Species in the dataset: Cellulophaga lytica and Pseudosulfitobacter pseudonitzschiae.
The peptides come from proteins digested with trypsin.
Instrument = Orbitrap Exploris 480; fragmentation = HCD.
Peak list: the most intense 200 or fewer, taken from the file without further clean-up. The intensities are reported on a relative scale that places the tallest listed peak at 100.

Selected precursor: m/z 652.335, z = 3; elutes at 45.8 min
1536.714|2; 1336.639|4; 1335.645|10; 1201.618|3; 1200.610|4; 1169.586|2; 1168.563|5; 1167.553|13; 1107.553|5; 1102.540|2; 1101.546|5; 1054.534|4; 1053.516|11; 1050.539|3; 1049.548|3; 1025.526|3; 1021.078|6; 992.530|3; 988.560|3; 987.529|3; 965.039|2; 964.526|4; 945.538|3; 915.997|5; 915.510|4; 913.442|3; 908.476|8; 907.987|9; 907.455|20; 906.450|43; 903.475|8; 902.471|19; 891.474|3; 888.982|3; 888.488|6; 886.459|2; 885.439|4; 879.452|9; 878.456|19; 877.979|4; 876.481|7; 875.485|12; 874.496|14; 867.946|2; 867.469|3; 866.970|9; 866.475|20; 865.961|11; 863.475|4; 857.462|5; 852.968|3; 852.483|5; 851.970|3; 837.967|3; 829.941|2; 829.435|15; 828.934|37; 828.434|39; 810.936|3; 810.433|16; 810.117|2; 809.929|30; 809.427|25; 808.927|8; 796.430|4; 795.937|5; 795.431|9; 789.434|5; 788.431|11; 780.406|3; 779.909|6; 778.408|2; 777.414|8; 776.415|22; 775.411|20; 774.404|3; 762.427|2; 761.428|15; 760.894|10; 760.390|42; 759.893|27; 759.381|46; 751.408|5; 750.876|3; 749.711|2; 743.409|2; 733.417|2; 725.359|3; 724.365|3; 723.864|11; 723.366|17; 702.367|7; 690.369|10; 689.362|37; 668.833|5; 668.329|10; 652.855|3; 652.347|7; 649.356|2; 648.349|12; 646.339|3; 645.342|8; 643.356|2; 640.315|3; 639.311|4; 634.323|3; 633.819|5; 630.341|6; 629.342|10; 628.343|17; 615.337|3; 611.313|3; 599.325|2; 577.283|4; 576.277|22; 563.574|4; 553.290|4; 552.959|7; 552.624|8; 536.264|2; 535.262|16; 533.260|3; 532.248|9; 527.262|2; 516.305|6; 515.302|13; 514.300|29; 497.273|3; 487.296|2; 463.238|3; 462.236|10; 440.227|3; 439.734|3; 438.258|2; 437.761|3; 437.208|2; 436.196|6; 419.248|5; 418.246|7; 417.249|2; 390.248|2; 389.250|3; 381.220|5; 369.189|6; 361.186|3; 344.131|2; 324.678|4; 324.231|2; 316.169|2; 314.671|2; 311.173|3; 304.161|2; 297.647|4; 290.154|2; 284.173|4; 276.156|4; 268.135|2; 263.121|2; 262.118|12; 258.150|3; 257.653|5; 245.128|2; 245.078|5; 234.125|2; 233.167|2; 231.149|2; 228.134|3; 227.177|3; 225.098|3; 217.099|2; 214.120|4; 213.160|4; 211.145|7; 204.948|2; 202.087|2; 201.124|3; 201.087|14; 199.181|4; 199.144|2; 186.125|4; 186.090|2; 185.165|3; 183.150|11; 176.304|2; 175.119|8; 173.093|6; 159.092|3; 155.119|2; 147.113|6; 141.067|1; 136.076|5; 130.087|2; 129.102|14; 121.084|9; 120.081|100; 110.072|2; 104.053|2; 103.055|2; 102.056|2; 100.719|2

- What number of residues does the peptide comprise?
  The peptide has 16 residues.

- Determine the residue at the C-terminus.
  K (lysine).

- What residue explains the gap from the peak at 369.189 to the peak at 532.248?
  The gap is 163.059, which matches tyrosine (Y), residue mass 163.063.

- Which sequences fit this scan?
  RPDYIGGFFNVINWEK
Match confidence: near certain
Not ruled out: -

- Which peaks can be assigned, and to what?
  102.06 = immonium E, 120.08 = immonium F, 121.08 = immonium F isotope, 129.10 = y1-H2O, 130.09 = y1-NH3, 136.08 = immonium Y, 147.11 = y1, 159.09 = immonium W, 228.13 = internal IGG, 262.12 = internal GGF, 263.12 = internal GGF isotope, 276.16 = y2, 361.19 = internal FNV, 369.19 = b3, 462.24 = y3, 463.24 = y3 isotope, 527.26 = b9++, 532.25 = b4, 576.28 = y4, 577.28 = y4 isotope, 633.82 = b11++, 634.32 = b11++ isotope, 645.34 = b5, 689.36 = y5, 690.37 = y5 isotope, 759.38 = b7, 760.39 = b7 isotope, 788.43 = y6, 789.43 = y6 isotope, 878.46 = a8, 879.45 = a8 isotope, 902.47 = y7, 903.48 = y7 isotope, 906.45 = b8, 907.46 = b8 isotope, 1025.53 = a9, 1049.55 = y8, 1053.52 = b9, 1167.55 = b10, 1168.56 = b10 isotope
Likely also present: KAFAPEFLNRIDDVIVFNPLER/4 at m/z 651.61, with 175.12 = y1, 304.16 = y2, 417.25 = y3, 418.25 = b4, 514.30 = y4, 515.30 = b5, 628.34 = y5, 775.41 = y6